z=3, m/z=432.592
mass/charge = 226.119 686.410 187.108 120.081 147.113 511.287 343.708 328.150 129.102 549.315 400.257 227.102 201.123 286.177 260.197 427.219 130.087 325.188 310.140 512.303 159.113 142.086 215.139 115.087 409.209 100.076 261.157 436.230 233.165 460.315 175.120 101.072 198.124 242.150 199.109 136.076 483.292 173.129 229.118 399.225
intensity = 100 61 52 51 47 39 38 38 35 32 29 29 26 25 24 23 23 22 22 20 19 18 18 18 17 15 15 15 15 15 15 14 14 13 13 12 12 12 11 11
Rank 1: K(+58.01)VPQVPETVLK - 75%; or something unlisted - 25%
Fragment annotation:
101.072 → Imm-Q
129.102 → y1-H2O
130.087 → y1-NH3
147.113 → y1
159.113 → a1
260.197 → y2
286.177 → b2
310.140 → internal-PET-H2O
325.188 → internal-VPQ
328.150 → internal-PET
343.708 → y6++
427.219 → internal-VPET
460.315 → y4
483.292 → a4
511.287 → b4
686.410 → y6

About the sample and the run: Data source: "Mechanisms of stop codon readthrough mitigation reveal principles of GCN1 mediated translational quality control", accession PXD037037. The study covers Caenorhabditis elegans and Homo sapiens. The peptides come from proteins digested with trypsin. The measurements used Q Exactive HF as the mass spectrometer and HCD for fragmentation.